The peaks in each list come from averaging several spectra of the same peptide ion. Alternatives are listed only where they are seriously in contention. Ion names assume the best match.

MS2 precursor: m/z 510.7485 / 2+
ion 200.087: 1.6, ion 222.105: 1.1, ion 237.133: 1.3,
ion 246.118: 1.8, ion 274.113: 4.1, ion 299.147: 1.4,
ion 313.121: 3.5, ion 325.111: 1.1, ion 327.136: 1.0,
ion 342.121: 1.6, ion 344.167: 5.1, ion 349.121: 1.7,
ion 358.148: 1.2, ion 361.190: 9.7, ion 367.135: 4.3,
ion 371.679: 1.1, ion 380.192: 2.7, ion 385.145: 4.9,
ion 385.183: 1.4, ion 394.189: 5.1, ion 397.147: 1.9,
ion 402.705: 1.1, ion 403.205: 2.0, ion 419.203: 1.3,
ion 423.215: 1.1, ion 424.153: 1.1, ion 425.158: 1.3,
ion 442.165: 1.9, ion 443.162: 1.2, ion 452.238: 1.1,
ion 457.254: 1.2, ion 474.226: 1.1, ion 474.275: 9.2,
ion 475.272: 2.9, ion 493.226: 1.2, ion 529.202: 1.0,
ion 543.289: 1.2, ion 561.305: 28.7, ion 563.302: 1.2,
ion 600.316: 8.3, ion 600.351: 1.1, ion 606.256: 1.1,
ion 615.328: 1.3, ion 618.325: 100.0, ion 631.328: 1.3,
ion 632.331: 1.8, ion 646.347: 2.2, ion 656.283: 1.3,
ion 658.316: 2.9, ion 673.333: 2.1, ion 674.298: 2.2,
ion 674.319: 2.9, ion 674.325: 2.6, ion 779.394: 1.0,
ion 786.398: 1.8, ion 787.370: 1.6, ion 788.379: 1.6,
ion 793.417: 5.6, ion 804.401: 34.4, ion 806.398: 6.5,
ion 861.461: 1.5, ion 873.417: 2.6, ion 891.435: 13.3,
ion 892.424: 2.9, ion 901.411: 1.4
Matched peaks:
ion	m/z
int. SW-CO	246.12
int. SW	274.11
y2-NH3	344.17
y2	361.19
b3-H2O	385.15
y6-NH3++	394.19
y6++	402.71
b4-H2O	442.17
b4-H2O isotope	443.16
y3	474.28
y3 isotope	475.27
y4-H2O	543.29
y4	561.31
y5-H2O	600.32
y5	618.33
y6-H2O	786.40
y6-NH3	787.37
y6	804.40
y7-H2O	873.42
y7	891.44
y7 isotope	892.42
Peptide call: ESWGSIWR (very high, 99%)
Modifications: none; Matched intensity: 75%; Residues whose order the peaks leave open: W7-R8

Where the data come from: The origin of the sample is Zea mays. Peptide fragmentation: CID.